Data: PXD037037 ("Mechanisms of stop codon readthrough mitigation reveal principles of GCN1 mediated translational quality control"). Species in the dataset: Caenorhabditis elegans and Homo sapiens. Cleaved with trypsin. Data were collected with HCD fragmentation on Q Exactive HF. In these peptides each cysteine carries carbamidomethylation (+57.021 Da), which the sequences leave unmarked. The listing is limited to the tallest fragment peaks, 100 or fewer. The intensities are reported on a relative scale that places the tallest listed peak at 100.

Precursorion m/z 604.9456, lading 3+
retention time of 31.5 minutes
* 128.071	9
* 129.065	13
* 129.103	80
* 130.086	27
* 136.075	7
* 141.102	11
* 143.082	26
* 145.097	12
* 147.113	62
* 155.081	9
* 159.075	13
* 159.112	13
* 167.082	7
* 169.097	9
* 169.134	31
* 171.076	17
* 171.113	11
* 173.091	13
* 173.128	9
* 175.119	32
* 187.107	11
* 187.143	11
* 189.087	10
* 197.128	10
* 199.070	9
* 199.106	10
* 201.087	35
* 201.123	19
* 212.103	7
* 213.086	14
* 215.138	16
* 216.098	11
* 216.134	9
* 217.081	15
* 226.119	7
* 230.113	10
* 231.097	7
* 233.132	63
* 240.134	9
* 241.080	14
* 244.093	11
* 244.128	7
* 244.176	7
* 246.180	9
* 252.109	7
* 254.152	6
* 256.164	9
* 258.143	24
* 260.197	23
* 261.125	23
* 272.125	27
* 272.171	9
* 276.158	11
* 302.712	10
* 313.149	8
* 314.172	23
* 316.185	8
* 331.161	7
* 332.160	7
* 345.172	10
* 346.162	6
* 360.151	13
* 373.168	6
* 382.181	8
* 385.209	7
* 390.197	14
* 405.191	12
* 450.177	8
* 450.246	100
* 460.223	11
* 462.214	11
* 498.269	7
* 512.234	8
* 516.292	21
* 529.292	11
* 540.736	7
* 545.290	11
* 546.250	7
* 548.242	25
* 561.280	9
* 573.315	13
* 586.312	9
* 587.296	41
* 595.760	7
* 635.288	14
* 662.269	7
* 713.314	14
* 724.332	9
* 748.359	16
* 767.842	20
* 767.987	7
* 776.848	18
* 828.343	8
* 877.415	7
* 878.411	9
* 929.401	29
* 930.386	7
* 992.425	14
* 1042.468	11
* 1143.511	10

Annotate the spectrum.
129.103: y1-H2O | 130.086: y1-NH3 | 147.113: y1 | 197.128: b2-CH4SO | 216.098: SAG internal | 233.132: a2 | 252.109: GGH internal | 258.143: y2-H2O | 261.125: b2 | 276.158: y2 | 316.185: TLT internal | 405.191: y3 | 462.214: y4 | 713.314: y7 | 724.332: y15-H2O 2+ | 767.842: y16-H2O 2+ | 776.848: y16 2+ | 828.343: y8 | 929.401: y9 | 1042.468: y10 | 1143.511: y11

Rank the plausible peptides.
M(+15.99)LSAGGHTLTDGGHGEEK
Certainty: very high, 99%

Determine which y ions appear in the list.
y1, y2, y3, y4, y7, y8, y9, y10, y11 and y16.

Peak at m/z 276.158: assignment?
mz=276.158; ion=y2; description=the last 2 residues (EK), charge 1+

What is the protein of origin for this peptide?
Innexin (inx-15, O61786, Caenorhabditis elegans), residues 308 to 325.